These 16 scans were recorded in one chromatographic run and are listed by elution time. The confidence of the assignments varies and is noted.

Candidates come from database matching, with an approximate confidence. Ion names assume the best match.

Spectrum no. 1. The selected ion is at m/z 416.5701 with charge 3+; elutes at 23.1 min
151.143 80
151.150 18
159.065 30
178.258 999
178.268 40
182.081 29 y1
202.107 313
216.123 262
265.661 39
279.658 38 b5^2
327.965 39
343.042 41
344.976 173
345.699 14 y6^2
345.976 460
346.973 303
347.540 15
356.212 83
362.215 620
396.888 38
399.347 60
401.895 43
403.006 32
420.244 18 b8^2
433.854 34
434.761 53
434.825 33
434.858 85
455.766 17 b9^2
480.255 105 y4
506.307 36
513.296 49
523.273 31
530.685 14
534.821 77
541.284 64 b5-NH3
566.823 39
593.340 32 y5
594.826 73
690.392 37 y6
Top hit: RRTGSPLAARY 0.90
Modified residues: none
Formula: C53H90N20O15
Bond coverage: 6 of 10
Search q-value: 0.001
Observed mass: 1246.688 Da

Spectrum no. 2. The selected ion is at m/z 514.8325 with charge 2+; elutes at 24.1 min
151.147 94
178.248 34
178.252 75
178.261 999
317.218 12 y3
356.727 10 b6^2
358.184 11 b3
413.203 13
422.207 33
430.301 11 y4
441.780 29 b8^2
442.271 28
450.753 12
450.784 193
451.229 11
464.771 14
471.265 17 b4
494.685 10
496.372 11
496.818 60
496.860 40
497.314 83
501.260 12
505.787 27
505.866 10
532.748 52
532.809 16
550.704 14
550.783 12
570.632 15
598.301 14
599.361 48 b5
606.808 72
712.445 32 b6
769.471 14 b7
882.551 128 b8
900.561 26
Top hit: NSRIKLGLK 0.45; NSRIKLGIK 0.45
I/L variants: identical fragment masses.
Observed mass: 1027.650 Da

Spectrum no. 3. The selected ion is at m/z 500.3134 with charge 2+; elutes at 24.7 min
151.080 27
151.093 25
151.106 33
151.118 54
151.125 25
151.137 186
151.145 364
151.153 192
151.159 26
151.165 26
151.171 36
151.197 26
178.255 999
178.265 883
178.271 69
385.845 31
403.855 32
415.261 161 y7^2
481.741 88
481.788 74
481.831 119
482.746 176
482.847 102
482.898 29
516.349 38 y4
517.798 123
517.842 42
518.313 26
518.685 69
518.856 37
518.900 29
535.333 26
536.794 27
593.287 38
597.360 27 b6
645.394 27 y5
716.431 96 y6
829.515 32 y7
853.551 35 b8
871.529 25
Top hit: AVIAELKKQ 0.90
Modified residues: none
Formula: C45H82N12O13
Bond coverage: 6 of 8
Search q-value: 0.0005
Observed mass: 998.612 Da

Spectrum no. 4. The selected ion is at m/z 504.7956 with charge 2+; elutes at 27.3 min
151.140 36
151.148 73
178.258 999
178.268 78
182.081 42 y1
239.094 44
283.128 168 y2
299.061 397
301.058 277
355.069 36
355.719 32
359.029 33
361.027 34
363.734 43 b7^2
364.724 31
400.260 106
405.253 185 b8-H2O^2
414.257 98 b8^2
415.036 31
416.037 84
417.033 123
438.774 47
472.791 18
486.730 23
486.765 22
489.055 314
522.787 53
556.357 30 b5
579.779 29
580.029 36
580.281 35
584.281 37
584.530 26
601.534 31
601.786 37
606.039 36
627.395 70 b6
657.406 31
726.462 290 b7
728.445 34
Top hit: SRKLAAVTY 0.98
Modified residues: none
Formula: C45H77N13O13
Bond coverage: 4 of 8
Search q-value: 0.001
Observed mass: 1007.577 Da

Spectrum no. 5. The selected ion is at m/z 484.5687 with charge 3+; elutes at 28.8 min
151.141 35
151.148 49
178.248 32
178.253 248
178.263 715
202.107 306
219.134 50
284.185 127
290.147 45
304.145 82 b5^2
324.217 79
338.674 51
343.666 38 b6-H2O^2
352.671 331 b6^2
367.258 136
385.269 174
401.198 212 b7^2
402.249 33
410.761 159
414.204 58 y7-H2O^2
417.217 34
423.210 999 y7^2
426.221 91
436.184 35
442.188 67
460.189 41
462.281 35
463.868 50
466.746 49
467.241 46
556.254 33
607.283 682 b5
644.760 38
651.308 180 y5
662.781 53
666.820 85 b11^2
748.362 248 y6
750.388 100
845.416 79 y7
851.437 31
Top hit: TRDYAPPPRDYT 0.90
Modified residues: none
Formula: C64H94N18O21
Bond coverage: 4 of 11
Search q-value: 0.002
Observed mass: 1450.684 Da

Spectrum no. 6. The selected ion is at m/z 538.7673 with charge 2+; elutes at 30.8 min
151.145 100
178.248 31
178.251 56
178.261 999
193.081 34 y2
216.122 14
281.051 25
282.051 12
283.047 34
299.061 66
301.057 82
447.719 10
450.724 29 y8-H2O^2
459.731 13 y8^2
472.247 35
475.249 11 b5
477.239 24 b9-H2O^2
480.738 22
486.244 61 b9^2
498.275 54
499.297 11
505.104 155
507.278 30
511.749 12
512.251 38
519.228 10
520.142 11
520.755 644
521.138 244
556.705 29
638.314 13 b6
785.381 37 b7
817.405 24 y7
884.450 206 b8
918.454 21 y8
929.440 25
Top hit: GTTSKYFVSS 0.90
Modified residues: none
Formula: C48H73N11O17
Bond coverage: 7 of 9
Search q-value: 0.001
Observed mass: 1075.520 Da

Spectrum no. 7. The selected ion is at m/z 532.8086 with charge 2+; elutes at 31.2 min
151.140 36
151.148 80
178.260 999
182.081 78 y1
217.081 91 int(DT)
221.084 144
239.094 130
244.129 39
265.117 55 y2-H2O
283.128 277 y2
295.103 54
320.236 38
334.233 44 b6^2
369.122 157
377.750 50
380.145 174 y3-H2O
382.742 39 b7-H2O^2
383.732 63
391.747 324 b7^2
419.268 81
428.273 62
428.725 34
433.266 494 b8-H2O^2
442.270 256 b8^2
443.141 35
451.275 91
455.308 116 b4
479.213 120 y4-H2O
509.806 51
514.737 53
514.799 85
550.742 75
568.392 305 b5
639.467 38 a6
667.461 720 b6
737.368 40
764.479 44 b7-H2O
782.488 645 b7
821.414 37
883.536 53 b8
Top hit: GRKIIVDTY 0.99
Modified residues: none
Formula: C48H81N13O14
Bond coverage: 5 of 8
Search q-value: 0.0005
Observed mass: 1063.603 Da

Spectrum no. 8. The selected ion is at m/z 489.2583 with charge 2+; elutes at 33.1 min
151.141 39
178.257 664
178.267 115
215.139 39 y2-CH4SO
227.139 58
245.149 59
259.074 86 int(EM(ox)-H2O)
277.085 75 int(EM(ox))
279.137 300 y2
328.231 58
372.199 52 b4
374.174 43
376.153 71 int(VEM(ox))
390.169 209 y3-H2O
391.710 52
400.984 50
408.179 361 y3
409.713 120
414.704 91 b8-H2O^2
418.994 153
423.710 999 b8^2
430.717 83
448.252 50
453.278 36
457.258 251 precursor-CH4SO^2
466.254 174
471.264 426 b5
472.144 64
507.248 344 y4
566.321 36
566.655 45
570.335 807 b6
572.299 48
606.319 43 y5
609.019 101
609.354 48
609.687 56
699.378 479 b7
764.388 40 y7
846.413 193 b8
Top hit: GRSAVVEM(ox)L 0.99
Modified residues: oxidation on M8
Formula: C40H72N12O14S
Bond coverage: 6 of 8
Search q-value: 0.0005
Observed mass: 976.502 Da

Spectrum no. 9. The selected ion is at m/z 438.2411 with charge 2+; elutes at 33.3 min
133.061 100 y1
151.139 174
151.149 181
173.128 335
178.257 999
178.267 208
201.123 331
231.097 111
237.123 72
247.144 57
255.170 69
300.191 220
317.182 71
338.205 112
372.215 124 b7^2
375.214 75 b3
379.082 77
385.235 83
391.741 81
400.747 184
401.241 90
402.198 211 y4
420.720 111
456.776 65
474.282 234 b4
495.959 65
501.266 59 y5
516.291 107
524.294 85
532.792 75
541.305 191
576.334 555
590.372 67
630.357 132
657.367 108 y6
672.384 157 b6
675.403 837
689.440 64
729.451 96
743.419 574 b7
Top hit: AFRVPTAN 0.99
Modified residues: none
Formula: C39H62N12O11
Bond coverage: 5 of 7
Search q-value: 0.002
Observed mass: 874.468 Da

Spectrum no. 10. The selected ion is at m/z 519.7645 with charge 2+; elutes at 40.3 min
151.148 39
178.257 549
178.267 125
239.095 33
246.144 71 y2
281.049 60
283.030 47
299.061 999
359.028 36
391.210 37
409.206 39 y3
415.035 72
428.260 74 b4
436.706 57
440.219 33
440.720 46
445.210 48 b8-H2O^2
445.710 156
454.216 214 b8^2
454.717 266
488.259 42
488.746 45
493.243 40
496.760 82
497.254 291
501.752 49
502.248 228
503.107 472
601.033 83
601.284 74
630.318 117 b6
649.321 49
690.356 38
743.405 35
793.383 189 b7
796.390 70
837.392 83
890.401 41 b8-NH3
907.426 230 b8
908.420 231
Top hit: GRTLSDYNI 0.99
Modified residues: none
Formula: C44H71N13O16
Bond coverage: 4 of 8
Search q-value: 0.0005
Observed mass: 1037.514 Da

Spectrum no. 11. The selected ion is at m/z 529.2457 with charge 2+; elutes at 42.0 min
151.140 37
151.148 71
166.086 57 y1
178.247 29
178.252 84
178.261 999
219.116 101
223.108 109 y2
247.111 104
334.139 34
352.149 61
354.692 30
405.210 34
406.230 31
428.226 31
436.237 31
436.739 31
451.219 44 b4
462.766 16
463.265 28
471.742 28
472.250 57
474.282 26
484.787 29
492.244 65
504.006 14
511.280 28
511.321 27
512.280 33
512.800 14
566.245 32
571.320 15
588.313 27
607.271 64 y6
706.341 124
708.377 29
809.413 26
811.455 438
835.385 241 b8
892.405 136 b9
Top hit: SLYSEGTPGF 0.65; GTSSIPYEGF 0.15; other 0.20
The fragments do not clearly separate these candidates.
Observed mass: 1056.477 Da

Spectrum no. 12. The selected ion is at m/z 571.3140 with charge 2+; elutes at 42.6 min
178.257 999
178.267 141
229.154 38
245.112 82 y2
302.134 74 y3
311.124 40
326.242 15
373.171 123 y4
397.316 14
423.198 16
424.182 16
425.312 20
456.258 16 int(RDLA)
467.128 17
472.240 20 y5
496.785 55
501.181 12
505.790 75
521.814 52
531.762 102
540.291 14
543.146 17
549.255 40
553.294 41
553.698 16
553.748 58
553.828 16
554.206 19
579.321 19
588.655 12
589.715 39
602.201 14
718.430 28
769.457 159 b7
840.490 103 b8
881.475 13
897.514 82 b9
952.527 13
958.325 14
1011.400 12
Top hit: TIRDLAVAGPE 0.90
Modified residues: none
Formula: C49H84N14O17
Bond coverage: 4 of 10
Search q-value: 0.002
Observed mass: 1140.613 Da

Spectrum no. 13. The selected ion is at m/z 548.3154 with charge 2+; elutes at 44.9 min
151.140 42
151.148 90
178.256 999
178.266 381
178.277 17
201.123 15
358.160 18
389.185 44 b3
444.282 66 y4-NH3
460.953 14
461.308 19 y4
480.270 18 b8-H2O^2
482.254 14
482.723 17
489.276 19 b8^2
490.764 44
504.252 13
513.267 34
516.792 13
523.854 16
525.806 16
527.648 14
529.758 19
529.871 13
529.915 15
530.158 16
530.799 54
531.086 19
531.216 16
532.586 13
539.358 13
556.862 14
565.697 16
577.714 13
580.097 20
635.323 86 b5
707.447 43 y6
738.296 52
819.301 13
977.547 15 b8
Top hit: M(ox)QIFVKTLT-(amid) 0.90
Modified residues: oxidation on M1 and amidation on the C-terminus
Formula: C50H86N12O13S
Bond coverage: 3 of 8
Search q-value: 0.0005
Observed mass: 1094.616 Da

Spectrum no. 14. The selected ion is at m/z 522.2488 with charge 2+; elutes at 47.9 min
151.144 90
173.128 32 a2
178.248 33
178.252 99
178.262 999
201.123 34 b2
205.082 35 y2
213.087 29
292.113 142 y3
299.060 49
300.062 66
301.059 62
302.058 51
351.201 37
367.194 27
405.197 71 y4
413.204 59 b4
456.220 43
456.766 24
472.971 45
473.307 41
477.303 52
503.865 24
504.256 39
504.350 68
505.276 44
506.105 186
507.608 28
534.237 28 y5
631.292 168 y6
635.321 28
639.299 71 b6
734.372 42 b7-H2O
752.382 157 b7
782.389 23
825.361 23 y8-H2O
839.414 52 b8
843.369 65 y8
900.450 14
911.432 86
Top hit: SIPDPELSGE 0.99
Modified residues: none
Formula: C44H70N10O19
Bond coverage: 6 of 9
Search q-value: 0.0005
Observed mass: 1042.483 Da

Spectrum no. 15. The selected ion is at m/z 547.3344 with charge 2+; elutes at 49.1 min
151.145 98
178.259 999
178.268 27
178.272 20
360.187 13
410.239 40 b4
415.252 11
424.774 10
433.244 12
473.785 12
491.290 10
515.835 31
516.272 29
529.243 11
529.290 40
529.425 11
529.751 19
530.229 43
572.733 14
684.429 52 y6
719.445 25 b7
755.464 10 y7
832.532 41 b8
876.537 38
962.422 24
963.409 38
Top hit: (pyro)-QVKAPLVLKD 0.90
Modified residues: cyclisation to pyroglutamate on the N-terminus
Formula: C51H88N12O14
Bond coverage: 4 of 9
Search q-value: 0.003
Observed mass: 1092.654 Da

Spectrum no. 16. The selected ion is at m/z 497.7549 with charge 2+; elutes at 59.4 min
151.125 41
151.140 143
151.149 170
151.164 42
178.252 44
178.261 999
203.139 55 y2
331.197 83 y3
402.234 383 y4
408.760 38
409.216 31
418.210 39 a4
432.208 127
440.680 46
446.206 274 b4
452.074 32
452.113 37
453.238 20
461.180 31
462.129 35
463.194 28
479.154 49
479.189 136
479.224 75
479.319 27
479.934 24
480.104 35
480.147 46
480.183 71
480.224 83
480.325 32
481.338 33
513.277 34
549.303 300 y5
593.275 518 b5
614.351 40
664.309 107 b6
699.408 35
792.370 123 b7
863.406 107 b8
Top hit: GQM(ox)IFAQAL 0.99
Modified residues: oxidation on M3
Formula: C44H71N11O13S
Bond coverage: 5 of 8
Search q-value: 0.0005
Observed mass: 993.495 Da

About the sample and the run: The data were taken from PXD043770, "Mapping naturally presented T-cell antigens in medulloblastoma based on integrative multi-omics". Sample source (organism): Homo sapiens. Immunopeptidomics atlas of medulloblastoma: HLA class I and class II peptides were immunoprecipitated from tumors of patients and sequenced by LC-MS/MS to find tumor-associated antigens, compared against a benign immunopeptidome database and integrated with transcriptomic and epigenetic data. Each tumor gives HLA class I and, for some, class II eluates, often with repeated injections. Sample conditions: material: brain tumor tissue; clinical group: medulloblastoma; extract: HLA class I immunoprecipitation (W6/32). Which protease was used? None; the peptides were measured undigested. MS2 spectra: CID, acquired on Orbitrap Fusion Lumos.